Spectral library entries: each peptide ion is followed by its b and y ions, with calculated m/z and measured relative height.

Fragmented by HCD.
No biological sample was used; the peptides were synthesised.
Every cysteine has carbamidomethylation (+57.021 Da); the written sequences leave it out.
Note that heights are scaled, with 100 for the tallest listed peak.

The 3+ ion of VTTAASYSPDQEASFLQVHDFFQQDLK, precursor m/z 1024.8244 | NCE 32
147.113 25 y1
201.123 52 b2
260.197 58 y2
373.208 24 b4
375.224 32 y3
444.245 15 b5
503.282 24 y4
531.277 10 b6
589.285 13 y9²⁺
631.341 19 y5
778.409 31 y6
876.441 10 y14²⁺
911.960 13 y15²⁺
925.478 49 y7
976.481 13 y16²⁺
1040.505 74 y8
1040.510 74 y17²⁺
1146.550 100 y19²⁺
1148.032 18 b21²⁺
1177.564 89 y9
1190.066 44 y20²⁺
1271.598 13 y21²⁺
1276.632 57 y10
1315.114 7 y22²⁺
1404.691 32 y11
1517.775 29 y12
1664.843 15 y13
1751.875 17 y14
1822.912 12 y15

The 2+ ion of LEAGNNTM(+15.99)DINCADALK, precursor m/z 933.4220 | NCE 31
147.113 33 y1
243.134 56 b2
260.197 30 y2
314.171 11 b3
331.234 35 y3
371.193 14 b4
446.261 39 y4
517.298 23 y5
677.329 40 y6
791.372 100 y7
812.359 20 y15²⁺
904.456 40 y8
1019.483 56 y9
1166.518 43 y10
1267.566 42 y11
1381.609 32 y12

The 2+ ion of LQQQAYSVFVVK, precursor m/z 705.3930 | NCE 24
147.113 13 y1
242.150 96 b2
246.181 18 y2
345.250 10 y3
370.208 26 b3
456.763 1 y8²⁺
492.318 19 y4
498.267 12 b4
520.792 2 y9²⁺
569.304 15 b5
584.822 38 y10²⁺
591.386 8 y5
648.851 18 y11²⁺
678.419 38 y6
732.367 4 b6
819.400 1 b7
841.482 51 y7
912.519 59 y8
918.468 3 b8
1040.578 52 y9
1065.536 3 b9
1164.605 3 b10
1168.636 100 y10
1263.673 2 b11
1296.695 1 y11

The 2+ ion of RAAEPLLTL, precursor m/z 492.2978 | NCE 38
132.102 21 y1
214.616 2 b4²⁺
228.146 1 b2
233.150 49 y2
263.143 5 b5²⁺
299.183 5 b3
319.685 1 b6²⁺
346.234 1 y3
376.227 1 b7²⁺
426.751 2 b8²⁺
428.225 68 b4
525.278 23 b5
638.362 100 b6
751.446 31 b7
852.494 3 b8

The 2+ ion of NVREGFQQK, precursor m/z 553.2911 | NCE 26
147.113 53 y1
214.119 13 b2
275.171 30 y2
370.220 21 b3
403.230 6 y3
416.209 20 b7²⁺
446.735 13 y7²⁺
480.238 21 b8²⁺
496.270 11 y8²⁺
499.262 13 b4
550.298 5 y4
556.284 9 b5
607.320 10 y5
703.352 41 b6
736.362 17 y6
831.411 100 b7
892.464 20 y7
959.469 73 b8